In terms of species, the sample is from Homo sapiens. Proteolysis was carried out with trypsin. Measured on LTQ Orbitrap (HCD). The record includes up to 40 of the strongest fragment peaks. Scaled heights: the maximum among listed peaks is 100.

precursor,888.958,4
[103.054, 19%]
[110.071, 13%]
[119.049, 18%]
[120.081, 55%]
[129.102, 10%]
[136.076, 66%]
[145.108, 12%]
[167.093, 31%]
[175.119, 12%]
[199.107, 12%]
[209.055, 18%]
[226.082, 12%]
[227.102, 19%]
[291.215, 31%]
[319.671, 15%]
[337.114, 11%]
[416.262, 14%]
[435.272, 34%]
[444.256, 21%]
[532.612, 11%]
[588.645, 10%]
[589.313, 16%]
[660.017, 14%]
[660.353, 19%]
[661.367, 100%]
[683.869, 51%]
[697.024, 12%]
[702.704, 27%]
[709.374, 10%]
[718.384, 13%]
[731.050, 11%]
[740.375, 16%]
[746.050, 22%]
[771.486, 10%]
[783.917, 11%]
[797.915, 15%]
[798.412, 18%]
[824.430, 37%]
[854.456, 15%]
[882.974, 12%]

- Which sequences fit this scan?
  [iTRAQ4plex]-EGIH[Carbamidomethyl]AQQK[iTRAQ4plex]EPMIGVNQELAYFYPELFR
Confidence in the match: 90%

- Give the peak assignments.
  y5 (661.37) | imm Y (136.08) | imm F (120.08) | b9^2 (683.87) | y6 (824.43) | y3 (435.27) | b16^3 (702.70) | b3 (444.26) | b15^3 iso1 (660.35) | internal-EP (227.10) | b11^2 iso1 (798.41) | b11^2 (797.92) | b4^2 (319.67) | b12^2 (854.46) | a3 (416.26) | b15^3 (660.02) | imm H (110.07) | y1 (175.12) | b13^2 (882.97) | internal-EP-CO (199.11) | tag ion (145.11) | b5 (709.37)

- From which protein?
  Alpha-S1-casein (CSN1S1, P02662, Bos taurus), residues 140 to 166.

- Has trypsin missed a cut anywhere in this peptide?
  The enzyme failed to cut after K8, giving a count of 1.

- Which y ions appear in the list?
  y1, y3, y5 and y6.

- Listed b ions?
  b3, b4, b5, b9, b11, b12, b13, b15 and b16.